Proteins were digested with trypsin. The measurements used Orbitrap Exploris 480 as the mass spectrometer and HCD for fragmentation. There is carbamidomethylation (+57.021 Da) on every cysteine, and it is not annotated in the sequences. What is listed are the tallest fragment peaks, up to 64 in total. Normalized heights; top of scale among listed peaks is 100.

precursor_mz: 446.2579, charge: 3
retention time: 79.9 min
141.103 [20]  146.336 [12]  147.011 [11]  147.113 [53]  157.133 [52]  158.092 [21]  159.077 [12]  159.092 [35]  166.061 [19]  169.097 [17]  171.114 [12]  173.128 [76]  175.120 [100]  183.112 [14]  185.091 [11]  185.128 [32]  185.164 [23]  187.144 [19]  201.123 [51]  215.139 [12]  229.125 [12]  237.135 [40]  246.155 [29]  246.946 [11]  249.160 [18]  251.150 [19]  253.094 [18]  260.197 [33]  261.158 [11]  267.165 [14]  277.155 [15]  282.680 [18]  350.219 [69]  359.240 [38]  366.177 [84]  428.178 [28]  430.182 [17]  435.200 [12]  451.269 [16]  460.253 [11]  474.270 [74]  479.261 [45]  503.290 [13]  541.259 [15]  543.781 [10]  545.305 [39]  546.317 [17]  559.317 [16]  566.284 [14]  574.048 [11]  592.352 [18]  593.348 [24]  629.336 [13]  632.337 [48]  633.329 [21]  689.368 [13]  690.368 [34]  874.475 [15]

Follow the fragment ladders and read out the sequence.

The precursor m/z of 446.2579 at charge 3+ translates to a neutral mass of 1335.752 Da.

With water plus a proton (19.018) as the starting point, the y ladder from the C-terminus reads:
y1 175.120: +156.102 = R
y2 246.155: +71.035 = A
y3 359.240: +113.085 = L/I
y4 474.270: +115.030 = D
y5 545.305: +71.035 = A
y6 632.337: +87.032 = S
Whole peptide (MH+) minus the last y ion: 704.42 = a gap that this step does not resolve

In the b series, reading runs from the N-terminus and begins at a proton (1.007):
b(n) 366.177: +365.170 = a gap that this step does not resolve
b(n) 479.261: +113.084 = L/I
b(n) 592.352: +113.091 = L/I

From b 592.352, y 632.337 and the neutral mass: 113.08 = L/I

That gives (365.170 Da)LLLSADLAR; these steps do not settle the rest. L = Leu or Ile.

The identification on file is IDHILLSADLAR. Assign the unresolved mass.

IDH accounts for the 365.170 gap (calc. 365.170).
Peptide mass: 1335.751 Da (calculated).

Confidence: secure, 99%
Peak assignments: y1 +R at 175.120; y2 +A at 246.155; y3 +L at 359.240; y4 +D at 474.270; y5 +A at 545.305; y6 +S at 632.337; b3 +IDH at 366.177; b4 +I at 479.261; b5 +L at 592.352; b10 2+ at 546.317; y1-NH3 at 158.092; y2-NH3 at 229.125; a2 at 201.123; a4 at 451.269